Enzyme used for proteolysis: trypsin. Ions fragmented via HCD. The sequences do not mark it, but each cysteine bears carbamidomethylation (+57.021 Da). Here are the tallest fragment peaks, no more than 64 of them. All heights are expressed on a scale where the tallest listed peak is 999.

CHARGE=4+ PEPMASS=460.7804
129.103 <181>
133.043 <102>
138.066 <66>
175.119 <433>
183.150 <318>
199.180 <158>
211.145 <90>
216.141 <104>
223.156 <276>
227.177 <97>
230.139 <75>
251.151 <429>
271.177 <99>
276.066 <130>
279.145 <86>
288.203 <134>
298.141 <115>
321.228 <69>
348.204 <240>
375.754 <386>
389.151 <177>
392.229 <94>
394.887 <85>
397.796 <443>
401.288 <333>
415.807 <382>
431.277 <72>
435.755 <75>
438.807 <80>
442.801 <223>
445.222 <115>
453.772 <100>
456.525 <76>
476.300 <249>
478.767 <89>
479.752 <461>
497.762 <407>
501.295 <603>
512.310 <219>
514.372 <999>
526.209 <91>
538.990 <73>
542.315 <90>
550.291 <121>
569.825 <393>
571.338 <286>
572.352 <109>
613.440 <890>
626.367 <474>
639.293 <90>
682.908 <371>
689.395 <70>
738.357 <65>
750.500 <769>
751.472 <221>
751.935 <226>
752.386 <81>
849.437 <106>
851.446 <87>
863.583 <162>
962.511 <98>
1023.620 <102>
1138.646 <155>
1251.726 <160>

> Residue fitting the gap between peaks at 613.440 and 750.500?
The residue matching the gap of 137.060 is histidine (H), residue mass 137.059.

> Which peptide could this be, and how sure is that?
  KPLHLLDCIHVLLIR (99%)

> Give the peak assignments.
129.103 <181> none
133.043 <102> immonium C(cam)
138.066 <66> none
175.119 <433> y1
183.150 <318> int(PL-CO)
199.180 <158> int(LL-CO)
211.145 <90> int(PL)
216.141 <104> none
223.156 <276> int(LH-CO)
227.177 <97> int(LL)
230.139 <75> b4-NH3^2
251.151 <429> int(LH)
271.177 <99> y2-NH3
276.066 <130> int(DC)
279.145 <86> none
288.203 <134> y2
298.141 <115> none
321.228 <69> b3-H2O
348.204 <240> int(PLH)
375.754 <386> y6^2
389.151 <177> int(LDC)
392.229 <94> none
394.887 <85> none
397.796 <443> none
401.288 <333> y3
415.807 <382> none
431.277 <72> none
435.755 <75> none
438.807 <80> none
442.801 <223> none
445.222 <115> none
453.772 <100> none
456.525 <76> precursor-NH3^4
476.300 <249> b4
478.767 <89> none
479.752 <461> none
497.762 <407> none
501.295 <603> y12^3
512.310 <219> y8^2
514.372 <999> y4
526.209 <91> int(DCIH)
538.990 <73> y13^3
542.315 <90> none
550.291 <121> none
569.825 <393> y9^2
571.338 <286> y14^3
572.352 <109> b5-NH3
613.440 <890> y5
626.367 <474> y10^2
639.293 <90> none
682.908 <371> y11^2
689.395 <70> int(PLHLLD)
738.357 <65> none
750.500 <769> y6
751.472 <221> none
751.935 <226> none
752.386 <81> none
849.437 <106> none
851.446 <87> none
863.583 <162> y7
962.511 <98> none
1023.620 <102> y8
1138.646 <155> y9
1251.726 <160> y10

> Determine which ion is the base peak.
That peak, m/z 514.372, is y4: the last 4 residues (LLIR), charge 1+.